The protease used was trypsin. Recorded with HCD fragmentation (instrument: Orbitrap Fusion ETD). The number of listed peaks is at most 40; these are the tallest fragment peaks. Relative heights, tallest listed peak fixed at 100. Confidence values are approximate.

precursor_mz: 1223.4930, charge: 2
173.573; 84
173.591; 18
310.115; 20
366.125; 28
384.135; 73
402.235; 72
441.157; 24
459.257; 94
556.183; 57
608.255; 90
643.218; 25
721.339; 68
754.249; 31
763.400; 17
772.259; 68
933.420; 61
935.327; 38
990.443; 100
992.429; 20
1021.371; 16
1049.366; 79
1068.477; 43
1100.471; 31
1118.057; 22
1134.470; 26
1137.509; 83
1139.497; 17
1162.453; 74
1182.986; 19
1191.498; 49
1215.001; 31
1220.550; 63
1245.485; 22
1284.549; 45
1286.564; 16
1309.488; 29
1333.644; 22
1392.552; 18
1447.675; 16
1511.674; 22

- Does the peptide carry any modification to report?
  Yes. Modification(s): oxidation on M11 and methylthio (MMTS) blocking on C17.

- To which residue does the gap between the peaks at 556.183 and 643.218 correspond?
  Observed difference: 87.035. Matching residue: serine (S). Residue mass: 87.032.

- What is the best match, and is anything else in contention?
  DMHGDSEYNIM[Oxidation]FGPDIC[Methylthio]GPGTK (prob. 0.99)

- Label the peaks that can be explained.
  {"402.235": "y4", "459.257": "y5", "608.255": "y6", "721.339": "y7", "933.420": "y9", "990.443": "y10", "1137.509": "y11", "1284.549": "y12", "1511.674": "y14", "1100.471": "y20^2+", "384.135": "b3", "441.157": "b4", "556.183": "b5", "643.218": "b6", "772.259": "b7", "935.327": "b8", "1049.366": "b9", "1162.453": "b10", "1309.488": "b11", "1220.550": "y12-64", "1447.675": "y14-64", "366.125": "b3-18", "754.249": "b7-18", "1245.485": "b11-64", "1392.552": "b12-64", "1021.371": "a9", "1191.498": "precursor-64^2+", "310.115": "internal-HGD"}

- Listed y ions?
  y4, y5, y6, y7, y9, y10, y11, y12, y14 and y20.

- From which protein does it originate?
  Calreticulin (Calr, P14211), residues 121 to 142.

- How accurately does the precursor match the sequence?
  From the calculated m/z, 1223.4945, an error of -1.3 ppm follows.

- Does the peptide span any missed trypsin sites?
  The peptide contains none.